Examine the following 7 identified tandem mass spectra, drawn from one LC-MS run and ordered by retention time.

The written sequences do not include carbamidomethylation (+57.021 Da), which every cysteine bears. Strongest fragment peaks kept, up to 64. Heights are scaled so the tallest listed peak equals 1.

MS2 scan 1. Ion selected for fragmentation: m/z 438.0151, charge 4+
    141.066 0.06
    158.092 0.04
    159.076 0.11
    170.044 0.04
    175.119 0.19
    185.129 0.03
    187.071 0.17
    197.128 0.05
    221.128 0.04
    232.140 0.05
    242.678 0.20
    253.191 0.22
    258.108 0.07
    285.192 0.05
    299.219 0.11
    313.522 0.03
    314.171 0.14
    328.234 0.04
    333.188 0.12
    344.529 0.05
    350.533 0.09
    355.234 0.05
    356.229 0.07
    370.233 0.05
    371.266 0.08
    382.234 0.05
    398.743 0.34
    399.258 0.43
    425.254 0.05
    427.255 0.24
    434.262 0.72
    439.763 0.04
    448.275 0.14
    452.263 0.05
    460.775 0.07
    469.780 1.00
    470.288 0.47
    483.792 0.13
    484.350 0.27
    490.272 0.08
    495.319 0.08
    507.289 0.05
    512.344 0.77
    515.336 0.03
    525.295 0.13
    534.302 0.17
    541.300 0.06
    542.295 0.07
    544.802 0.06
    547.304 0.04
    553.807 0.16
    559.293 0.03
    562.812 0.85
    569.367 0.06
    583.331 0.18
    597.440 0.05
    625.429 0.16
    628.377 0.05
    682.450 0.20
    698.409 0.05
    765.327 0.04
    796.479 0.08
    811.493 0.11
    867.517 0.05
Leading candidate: LK[Dimethyl]ELIGEAAGK[Dimethyl]LHTGR (probable)
Molecular formula: C78H137N23O22
Explained intensity: 73%
Bond coverage: 12 of 15
Protein match: Argininosuccinate lyase (Asl, Q91YI0)
Assignments: 141.066 = TG-H2O internal | 158.092 = y1-NH3 | 159.076 = TG internal | 175.119 = y1 | 187.071 = GE internal | 232.140 = y2 | 253.191 = b2-NH3 | 258.108 = GEA internal | 285.192 = AGK[Dimethyl] internal | 313.522 = y9+++ | 333.188 = y3 | 356.229 = AAGK[Dimethyl] internal | 370.233 = y6++ | 371.266 = a3 | 382.234 = b3-NH3 | 398.743 = y7++ | 399.258 = b3 | 425.254 = y8-H2O++ | 434.262 = y8++ | 460.775 = y9-H2O++ | 469.780 = y9++ | 484.350 = a4 | 495.319 = b4-NH3 | 512.344 = b4 | 525.295 = y10-H2O++ | 534.302 = y10++ | 553.807 = y11-H2O++ | 562.812 = y11++ | 583.331 = y5 | 625.429 = b5 | 682.450 = b6 | 796.479 = y7 | 811.493 = b7 | 867.517 = y8

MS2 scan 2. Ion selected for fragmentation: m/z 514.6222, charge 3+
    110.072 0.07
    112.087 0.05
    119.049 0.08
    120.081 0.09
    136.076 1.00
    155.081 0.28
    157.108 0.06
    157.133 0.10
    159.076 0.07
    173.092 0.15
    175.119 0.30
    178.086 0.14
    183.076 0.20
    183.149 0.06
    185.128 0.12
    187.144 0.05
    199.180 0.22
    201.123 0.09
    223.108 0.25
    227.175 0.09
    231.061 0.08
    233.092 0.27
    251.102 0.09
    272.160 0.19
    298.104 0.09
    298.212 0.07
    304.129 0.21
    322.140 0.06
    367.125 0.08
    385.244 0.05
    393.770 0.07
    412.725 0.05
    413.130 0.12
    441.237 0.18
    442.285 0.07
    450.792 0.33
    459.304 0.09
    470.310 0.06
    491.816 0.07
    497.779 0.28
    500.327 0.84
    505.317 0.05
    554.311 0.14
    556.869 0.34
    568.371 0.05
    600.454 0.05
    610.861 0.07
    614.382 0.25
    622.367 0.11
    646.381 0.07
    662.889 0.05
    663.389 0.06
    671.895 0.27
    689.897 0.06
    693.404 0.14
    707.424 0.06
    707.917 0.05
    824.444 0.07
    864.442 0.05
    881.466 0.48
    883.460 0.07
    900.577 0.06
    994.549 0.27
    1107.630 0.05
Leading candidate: YSALIIGMAYGAK[Dimethyl]R (probable)
Molecular formula: C71H116N18O18S
Explained intensity: 53%
Bond coverage: 11 of 13
Protein match: ATP synthase F(0) complex subunit e, mitochondrial (Atp5me, Q06185)
Assignments: 112.087 = immonium R-NH3 | 136.076 = immonium Y | 157.108 = y1-H2O | 157.133 = AL-CO internal | 159.076 = SA internal | 175.119 = y1 | 185.128 = AL internal | 199.180 = LI-CO internal | 223.108 = a2 | 227.175 = LI internal | 233.092 = b2-H2O | 251.102 = b2 | 272.160 = SAL internal | 298.212 = ALI internal | 304.129 = b3-H2O | 322.140 = b3 | 385.244 = SALI internal | 412.725 = y7++ | 441.237 = y8++ | 459.304 = y4 | 497.779 = y9++ | 610.861 = y11++ | 622.367 = y5 | 646.381 = y12++ | 689.897 = y13++ | 693.404 = y6 | 824.444 = y7 | 864.442 = y8-NH3 | 881.466 = y8 | 994.549 = y9 | 1107.630 = y10

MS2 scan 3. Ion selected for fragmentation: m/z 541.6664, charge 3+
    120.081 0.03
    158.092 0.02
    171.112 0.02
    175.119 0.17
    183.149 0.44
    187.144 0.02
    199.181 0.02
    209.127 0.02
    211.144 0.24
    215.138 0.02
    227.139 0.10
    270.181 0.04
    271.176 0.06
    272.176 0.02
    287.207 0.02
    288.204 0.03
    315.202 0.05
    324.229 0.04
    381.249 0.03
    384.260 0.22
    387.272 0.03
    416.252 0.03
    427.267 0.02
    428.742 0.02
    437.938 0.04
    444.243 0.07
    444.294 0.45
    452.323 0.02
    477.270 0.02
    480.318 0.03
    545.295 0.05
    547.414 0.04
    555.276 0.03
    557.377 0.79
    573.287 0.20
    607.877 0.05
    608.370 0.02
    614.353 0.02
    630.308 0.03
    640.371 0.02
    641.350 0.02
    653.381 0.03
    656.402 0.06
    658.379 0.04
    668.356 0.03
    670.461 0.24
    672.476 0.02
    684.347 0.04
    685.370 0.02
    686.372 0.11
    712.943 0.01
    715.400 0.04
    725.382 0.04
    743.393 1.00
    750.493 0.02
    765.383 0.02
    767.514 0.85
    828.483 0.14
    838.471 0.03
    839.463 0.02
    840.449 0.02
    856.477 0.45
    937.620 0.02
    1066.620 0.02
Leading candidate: SK[Dimethyl]AEELGLPILGVLR (probable)
Molecular formula: C74H131N19O21
Explained intensity: 91%
Bond coverage: 12 of 14
Assignments: 158.092 = y1-NH3 | 171.112 = LG internal | 175.119 = y1 | 183.149 = LP-CO internal | 211.144 = LP internal | 227.139 = b2-NH3 | 270.181 = LGV internal | 271.176 = y2-NH3 | 287.207 = a3 | 288.204 = y2 | 315.202 = b3 | 324.229 = LPI internal | 381.249 = LGLP internal | 384.260 = y7++ | 387.272 = y3 | 416.252 = a4 | 427.267 = y4-NH3 | 428.742 = b8++ | 444.243 = b4 | 444.294 = y4 | 477.270 = b9++ | 480.318 = PILGV internal | 545.295 = a5 | 555.276 = b5-H2O | 557.377 = y5 | 573.287 = b5 | 658.379 = a6 | 668.356 = b6-H2O | 670.461 = y6 | 686.372 = b6 | 715.400 = a7 | 725.382 = b7-H2O | 743.393 = b7 | 750.493 = y7-NH3 | 767.514 = y7 | 828.483 = a8 | 838.471 = b8-H2O | 856.477 = b8 | 937.620 = y9 | 1066.620 = b10

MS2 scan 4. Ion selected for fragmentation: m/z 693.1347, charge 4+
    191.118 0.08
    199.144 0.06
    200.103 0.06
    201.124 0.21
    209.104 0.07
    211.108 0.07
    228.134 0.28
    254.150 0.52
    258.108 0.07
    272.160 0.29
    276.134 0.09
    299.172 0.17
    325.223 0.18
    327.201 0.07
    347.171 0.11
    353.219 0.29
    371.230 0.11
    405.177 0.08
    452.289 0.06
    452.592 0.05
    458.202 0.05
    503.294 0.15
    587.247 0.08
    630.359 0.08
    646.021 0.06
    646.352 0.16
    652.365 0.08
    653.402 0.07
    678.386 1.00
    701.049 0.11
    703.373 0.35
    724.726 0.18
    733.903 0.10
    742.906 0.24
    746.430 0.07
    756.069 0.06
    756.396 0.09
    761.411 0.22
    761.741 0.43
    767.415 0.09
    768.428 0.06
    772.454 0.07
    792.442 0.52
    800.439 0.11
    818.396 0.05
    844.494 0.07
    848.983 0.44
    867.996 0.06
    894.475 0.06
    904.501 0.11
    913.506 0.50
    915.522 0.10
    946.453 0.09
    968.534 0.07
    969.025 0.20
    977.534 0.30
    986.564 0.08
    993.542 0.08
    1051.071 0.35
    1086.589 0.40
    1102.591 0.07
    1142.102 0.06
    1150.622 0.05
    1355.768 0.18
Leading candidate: GLTVVQAFQELVEPK[Dimethyl]K[Dimethyl]QDAESLQR (probable)
Molecular formula: C123H205N33O39
Explained intensity: 78%
Bond coverage: 16 of 23
Protein match: Farnesyl pyrophosphate synthase (Fdps, Q920E5)
Assignments: 199.144 = VV internal | 200.103 = QA internal | 201.124 = TV internal | 228.134 = VQ internal | 254.150 = b3-H2O | 258.108 = QE internal | 272.160 = b3 | 276.134 = FQ internal | 299.172 = VQA internal | 327.201 = VVQ internal | 347.171 = QAF internal | 353.219 = b4-H2O | 371.230 = b4 | 405.177 = FQE internal | 452.289 = b5-H2O | 452.592 = y11+++ | 503.294 = y4 | 652.365 = b7-NH3 | 653.402 = PK[Dimethyl]K[Dimethyl]QD internal | 678.386 = y11++ | 701.049 = y17+++ | 703.373 = y6 | 724.726 = y18+++ | 733.903 = y12-H2O++ | 742.906 = y12++ | 767.415 = y19+++ | 792.442 = y13++ | 800.439 = y20+++ | 818.396 = y7 | 848.983 = y14++ | 904.501 = y15-H2O++ | 913.506 = y15++ | 946.453 = y8 | 968.534 = y16-H2O++ | 969.025 = y16-NH3++ | 977.534 = y16++ | 1051.071 = y17++ | 1086.589 = y18++ | 1102.591 = y9 | 1142.102 = y19-NH3++ | 1150.622 = y19++ | 1355.768 = y11

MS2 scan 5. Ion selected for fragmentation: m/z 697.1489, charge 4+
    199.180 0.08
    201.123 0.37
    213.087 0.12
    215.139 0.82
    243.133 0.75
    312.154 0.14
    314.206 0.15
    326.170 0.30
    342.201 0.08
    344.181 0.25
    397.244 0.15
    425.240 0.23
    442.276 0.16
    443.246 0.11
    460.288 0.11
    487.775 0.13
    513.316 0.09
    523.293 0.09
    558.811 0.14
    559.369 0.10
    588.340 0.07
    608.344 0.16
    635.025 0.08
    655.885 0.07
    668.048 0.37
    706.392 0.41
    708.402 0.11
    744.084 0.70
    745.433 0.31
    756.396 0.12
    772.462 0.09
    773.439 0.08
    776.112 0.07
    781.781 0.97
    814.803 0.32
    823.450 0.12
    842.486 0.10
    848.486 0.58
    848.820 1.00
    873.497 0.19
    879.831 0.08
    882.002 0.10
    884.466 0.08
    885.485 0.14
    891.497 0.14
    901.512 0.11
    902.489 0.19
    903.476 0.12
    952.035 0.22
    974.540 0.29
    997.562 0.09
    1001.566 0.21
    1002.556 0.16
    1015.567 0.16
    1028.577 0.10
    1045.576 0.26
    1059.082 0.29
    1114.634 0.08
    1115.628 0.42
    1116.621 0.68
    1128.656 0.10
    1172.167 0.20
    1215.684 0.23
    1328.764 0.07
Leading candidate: LETVILDVTK[Dimethyl]TESIVAATQWVK[Dimethyl]ER (probable)
Molecular formula: C126H213N31O39
Explained intensity: 82%
Bond coverage: 19 of 23
Assignments: 201.123 = TV internal | 215.139 = a2 | 243.133 = b2 | 314.206 = TVI internal | 326.170 = b3-H2O | 342.201 = ILD internal | 344.181 = b3 | 425.240 = b4-H2O | 442.276 = y3-H2O | 443.246 = b4 | 460.288 = y3 | 487.775 = y7++ | 523.293 = y8++ | 558.811 = y9++ | 608.344 = y10++ | 635.025 = y16+++ | 655.885 = y11-H2O++ | 668.048 = y17+++ | 706.392 = y18+++ | 708.402 = y12++ | 744.084 = y19+++ | 745.433 = y5 | 781.781 = y20+++ | 814.803 = y21+++ | 823.450 = y14++ | 848.486 = y22+++ | 848.820 = y22+++ M+1 | 873.497 = y6 | 891.497 = y23+++ | 901.512 = y15++ | 952.035 = y16++ | 974.540 = y7 | 1001.566 = y17++ | 1045.576 = y8 | 1059.082 = y18++ | 1115.628 = y19++ | 1116.621 = y9 | 1172.167 = y20++ | 1215.684 = y10 | 1328.764 = y11

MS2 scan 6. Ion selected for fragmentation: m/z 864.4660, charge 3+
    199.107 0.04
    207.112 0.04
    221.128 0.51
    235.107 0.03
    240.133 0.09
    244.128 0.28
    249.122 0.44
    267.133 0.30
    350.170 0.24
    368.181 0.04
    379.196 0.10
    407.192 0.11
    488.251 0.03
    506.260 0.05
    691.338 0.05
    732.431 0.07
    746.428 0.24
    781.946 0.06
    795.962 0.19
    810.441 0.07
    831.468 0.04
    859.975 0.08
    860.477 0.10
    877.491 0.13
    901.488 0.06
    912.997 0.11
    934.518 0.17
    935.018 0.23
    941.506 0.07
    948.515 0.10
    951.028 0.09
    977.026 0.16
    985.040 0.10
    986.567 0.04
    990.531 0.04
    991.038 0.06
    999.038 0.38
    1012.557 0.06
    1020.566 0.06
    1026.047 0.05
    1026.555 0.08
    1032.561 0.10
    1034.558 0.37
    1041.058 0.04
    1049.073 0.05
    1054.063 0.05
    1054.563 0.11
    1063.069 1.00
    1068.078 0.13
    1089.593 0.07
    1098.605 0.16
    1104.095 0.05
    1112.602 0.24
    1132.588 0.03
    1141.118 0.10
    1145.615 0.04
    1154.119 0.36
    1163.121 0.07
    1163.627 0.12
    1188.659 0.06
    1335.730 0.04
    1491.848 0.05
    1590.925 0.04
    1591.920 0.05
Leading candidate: TAAYVNAIEK[Dimethyl]VFK[Dimethyl]VYNEAGVTFT (probable)
Molecular formula: C122H187N27O35
Explained intensity: 71%
Bond coverage: 16 of 22
Protein match: Glutamate dehydrogenase 1, mitochondrial (Glud1, P26443)
Assignments: 207.112 = AY-CO internal | 235.107 = AY internal | 244.128 = b3 | 249.122 = y2-H2O | 267.133 = y2 | 350.170 = y3-H2O | 368.181 = y3 | 379.196 = a4 | 407.192 = b4 | 488.251 = b5-H2O | 506.260 = b5 | 691.338 = b7 | 746.428 = b13++ | 795.962 = b14++ | 877.491 = b15++ | 934.518 = b16++ | 935.018 = b16++ M+1 | 951.028 = y16++ | 990.531 = b17-NH3++ | 991.038 = b17-NH3++ M+1 | 999.038 = b17++ | 1026.047 = b18-NH3++ | 1026.555 = b18-NH3++ M+1 | 1034.558 = b18++ | 1054.063 = b19-H2O++ | 1054.563 = b19-NH3++ | 1063.069 = b19++ | 1089.593 = b10 | 1104.095 = b20-NH3++ | 1112.602 = b20++ | 1154.119 = b21-H2O++ | 1163.121 = b21++ | 1163.627 = b21++ M+1 | 1188.659 = b11 | 1335.730 = b12 | 1491.848 = b13 | 1590.925 = b14 | 1591.920 = b14 M+1

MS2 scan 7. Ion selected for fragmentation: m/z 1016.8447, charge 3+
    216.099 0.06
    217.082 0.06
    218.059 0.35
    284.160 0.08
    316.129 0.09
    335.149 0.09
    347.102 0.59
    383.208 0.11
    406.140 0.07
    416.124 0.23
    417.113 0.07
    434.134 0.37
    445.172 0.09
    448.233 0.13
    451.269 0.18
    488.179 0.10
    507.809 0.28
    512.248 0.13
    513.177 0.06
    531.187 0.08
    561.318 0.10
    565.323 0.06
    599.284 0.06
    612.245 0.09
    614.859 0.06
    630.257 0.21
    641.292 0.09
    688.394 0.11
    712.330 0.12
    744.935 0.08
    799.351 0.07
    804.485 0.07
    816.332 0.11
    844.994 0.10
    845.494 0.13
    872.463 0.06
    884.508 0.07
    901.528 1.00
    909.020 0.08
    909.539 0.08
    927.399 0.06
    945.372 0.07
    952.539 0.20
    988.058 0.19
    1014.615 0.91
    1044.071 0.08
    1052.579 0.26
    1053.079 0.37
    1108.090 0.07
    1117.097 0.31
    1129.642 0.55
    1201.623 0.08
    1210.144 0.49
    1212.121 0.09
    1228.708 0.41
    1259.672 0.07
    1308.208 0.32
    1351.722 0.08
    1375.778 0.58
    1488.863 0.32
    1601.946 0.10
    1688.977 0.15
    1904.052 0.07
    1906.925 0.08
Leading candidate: CGESPVWEEASQSLLFVDIPSK[Dimethyl]IICR (probable)
Molecular formula: C135H214N34O42S2
Explained intensity: 94%
Bond coverage: 22 of 25
Protein match: Regucalcin (Rgn, Q64374)
Assignments: 216.099 = SQ internal | 217.082 = ES internal | 218.059 = b2 | 284.160 = SPV internal | 316.129 = WE internal | 335.149 = y2 | 347.102 = b3 | 383.208 = PVW internal | 406.140 = a4 | 416.124 = b4-H2O | 434.134 = b4 | 445.172 = WEE internal | 448.233 = y3 | 451.269 = y7++ | 507.809 = y8++ | 512.248 = PVWE internal | 513.177 = b5-H2O | 531.187 = b5 | 561.318 = y4 | 565.323 = y9++ | 612.245 = b6-H2O | 614.859 = y10++ | 630.257 = b6 | 641.292 = PVWEE internal | 688.394 = y11++ | 712.330 = PVWEEA internal | 744.935 = y12++ | 804.485 = y6 | 816.332 = b7 | 844.994 = y14++ | 845.494 = y14++ M+1 | 884.508 = y7-NH3 | 901.528 = y7 | 909.020 = y15++ | 945.372 = b8 | 952.539 = y16++ | 988.058 = y17++ | 1014.615 = y8 | 1044.071 = y18-NH3++ | 1052.579 = y18++ | 1053.079 = y18++ M+1 | 1108.090 = y19-H2O++ | 1117.097 = y19++ | 1129.642 = y9 | 1201.623 = y20-NH3++ | 1210.144 = y20++ | 1228.708 = y10 | 1259.672 = y21++ | 1308.208 = y22++ | 1351.722 = y23++ | 1375.778 = y11 | 1488.863 = y12 | 1601.946 = y13 | 1688.977 = y14 | 1904.052 = y16

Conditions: Sample: Mus musculus. Liver homogenized in phase-transfer surfactant, reduced (TCEP), alkylated (iodoacetamide), digested with trypsin and Lys-C, StageTip C18 desalted; optional light/heavy dimethyl labelling; nanoLC (EASY-nLC 1000, C18) with Q Exactive MS/MS. Conditions of this sample: strain: C57BL/6; material: liver; health: healthy adult male; extract: tryptic and Lys-C peptides; mix: light and heavy dimethyl-labelled liver digest 1:1. The protease here was trypsin. For these measurements the instrument was Q Exactive.